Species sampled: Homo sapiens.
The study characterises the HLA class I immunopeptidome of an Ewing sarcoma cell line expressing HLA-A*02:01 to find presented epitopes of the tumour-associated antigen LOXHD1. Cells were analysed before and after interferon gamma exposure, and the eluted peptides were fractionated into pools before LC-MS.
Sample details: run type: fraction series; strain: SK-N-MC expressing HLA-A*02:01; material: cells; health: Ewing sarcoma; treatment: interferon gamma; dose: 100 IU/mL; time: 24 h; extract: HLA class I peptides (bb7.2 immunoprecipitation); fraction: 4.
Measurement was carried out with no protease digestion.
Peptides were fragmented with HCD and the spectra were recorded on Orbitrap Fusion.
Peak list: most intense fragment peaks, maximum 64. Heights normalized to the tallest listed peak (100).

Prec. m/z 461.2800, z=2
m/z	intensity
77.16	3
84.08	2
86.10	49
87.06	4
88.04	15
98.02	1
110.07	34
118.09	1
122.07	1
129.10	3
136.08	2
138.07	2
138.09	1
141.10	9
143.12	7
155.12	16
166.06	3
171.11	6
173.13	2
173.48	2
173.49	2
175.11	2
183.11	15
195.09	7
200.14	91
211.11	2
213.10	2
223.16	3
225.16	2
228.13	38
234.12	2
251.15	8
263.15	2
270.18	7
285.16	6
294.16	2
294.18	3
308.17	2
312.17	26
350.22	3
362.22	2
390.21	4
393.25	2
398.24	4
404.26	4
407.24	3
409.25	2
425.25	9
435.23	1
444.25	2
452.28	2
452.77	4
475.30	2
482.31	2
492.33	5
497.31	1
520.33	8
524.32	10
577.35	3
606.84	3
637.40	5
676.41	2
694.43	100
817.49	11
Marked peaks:
| m/z | ion |
|---|---|
| 118.09 | y1+ +V |
| 175.11 | y2+ +G |
| 312.17 | y3+ +H |
| 425.25 | y4+ +L |
| 524.32 | y5+ +V |
| 637.40 | y6+ +L |
| 694.43 | y7+ +G |
| 404.26 | y8++ +I |
| 228.13 | b2+ +NI |
| 285.16 | b3+ +G |
| 398.24 | b4+ +L |
| 497.31 | b5+ +V |
| 294.16 | y3-H2O+ |
| 407.24 | y4-H2O+ |
| 211.11 | b2-NH3+ |
| 87.06 | a1+ |
| 200.14 | a2+ |
| 452.28 | prec-H2O++ |
| 452.77 | prec-NH3++ |
| 143.12 | internal-IG-CO |
| 171.11 | internal-IG |
| 195.09 | internal-HG |
| 223.16 | internal-LH-CO |
| 251.15 | internal-LH |
| 270.18 | internal-GLV |
| 308.17 | internal-LHG |
| 350.22 | internal-VLH |
| 86.10 | imm L/I |
| 110.07 | imm H |
Top candidate: NIGLVLHGV - 85%; else NLGIVLVHG - 10%
Molecular formula: C42H72N12O11; Monoisotopic mass: 920.5444 Da; Precursor error: +1.2 ppm; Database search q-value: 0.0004; Neutral mass: 920.545 Da